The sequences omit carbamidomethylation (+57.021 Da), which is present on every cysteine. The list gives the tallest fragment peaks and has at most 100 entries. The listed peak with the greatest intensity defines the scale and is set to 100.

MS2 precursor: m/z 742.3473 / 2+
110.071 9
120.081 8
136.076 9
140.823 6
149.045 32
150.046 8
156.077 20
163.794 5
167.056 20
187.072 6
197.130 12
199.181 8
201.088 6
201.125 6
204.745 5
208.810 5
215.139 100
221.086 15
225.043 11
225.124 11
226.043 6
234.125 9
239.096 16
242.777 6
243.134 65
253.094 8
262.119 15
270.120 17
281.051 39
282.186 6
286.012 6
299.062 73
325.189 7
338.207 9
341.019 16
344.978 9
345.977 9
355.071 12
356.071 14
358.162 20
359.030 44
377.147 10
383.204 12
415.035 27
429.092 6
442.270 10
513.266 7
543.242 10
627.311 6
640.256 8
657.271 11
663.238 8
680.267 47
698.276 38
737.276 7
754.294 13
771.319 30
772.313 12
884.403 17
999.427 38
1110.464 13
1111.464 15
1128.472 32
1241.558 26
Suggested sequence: EIIEDLNNCLNH
Est. probability: 0.99
Modifications: only the fixed ones; Molecular formula: C61H98N18O23S; Calculated mass: 1482.6773 Da; Matched intensity: 43%; Bond coverage: 9 of 11; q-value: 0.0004; Observed mass: 1482.680 Da; Cleavage: one end was not made by the enzyme; Order not fixed by the main ion series: E1-I2, N8-C9
Identified fragments:
y1+ +H	156.08
y2+ +N	270.12
y3+ +L	383.20
y5+ +NC	657.27
y6+ +N	771.32
y7+ +L	884.40
y8+ +D	999.43
y9+ +E	1128.47
y10+ +I	1241.56
b2+ +EI	243.13
y2-NH3+	253.09
y5-NH3+	640.26
y6-NH3+	754.29
y9-H2O+	1110.46
b2-H2O+	225.12
b3-H2O+	338.21
a2+	215.14
int(IED)	358.16
immonium H	110.07
y9-H2O+ isotope	1111.46

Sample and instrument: Organism of origin: Danio rerio. Recorded for this sample: material: gut; genotype: wild type. Protease: trypsin. Peptides were fragmented with HCD and the spectra were recorded on Orbitrap Exploris 480.